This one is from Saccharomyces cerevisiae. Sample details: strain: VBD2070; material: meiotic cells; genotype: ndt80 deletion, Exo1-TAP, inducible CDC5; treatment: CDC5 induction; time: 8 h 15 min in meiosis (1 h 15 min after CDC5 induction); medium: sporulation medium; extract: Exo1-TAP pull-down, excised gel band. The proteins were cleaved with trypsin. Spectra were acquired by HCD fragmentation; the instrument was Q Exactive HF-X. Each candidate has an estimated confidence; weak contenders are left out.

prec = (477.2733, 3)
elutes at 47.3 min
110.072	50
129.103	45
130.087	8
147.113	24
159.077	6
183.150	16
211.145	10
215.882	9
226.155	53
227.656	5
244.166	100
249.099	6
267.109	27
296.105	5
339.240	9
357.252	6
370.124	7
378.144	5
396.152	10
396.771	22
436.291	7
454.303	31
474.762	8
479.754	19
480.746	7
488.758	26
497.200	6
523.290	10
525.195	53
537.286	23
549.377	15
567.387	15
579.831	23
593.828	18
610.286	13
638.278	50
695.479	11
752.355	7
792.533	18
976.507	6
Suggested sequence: HEEELPKLPLPK
P(correct): 99%
Lower-ranked matches: none in contention
Mods: none
Elemental formula: C66H108N16O19
Theoretical neutral mass: 1428.7977 Da
Mass error: +0.3 ppm
Matched intensity: 90%
Taxon: Saccharomyces cerevisiae
Neutral mass: 1428.798 Da
Ion assignments: imm. H at 110.072; y1-H2O+ at 129.103; y1-NH3+ at 130.087; y1+ at 147.113; internal-LP-CO at 183.150; internal-LP at 211.145; y2-H2O+ at 226.155; y4++ at 227.656; y2+ at 244.166; b2-H2O+ at 249.099; b2+ at 267.109; y3-H2O+ at 339.240; y3+ at 357.252; b3-H2O+ at 378.144; b3+ at 396.152; y7++ at 396.771; y4-H2O+ at 436.291; y4+ at 454.303; b8-H2O++ at 479.754; b8++ at 488.758; a4+ at 497.200; b4+ at 525.195; b9++ at 537.286; internal-PKLPL at 549.377; y5+ at 567.387; b10++ at 593.828; a5+ at 610.286; b5+ at 638.278; y6+ at 695.479; y7+ at 792.533; b8+ at 976.507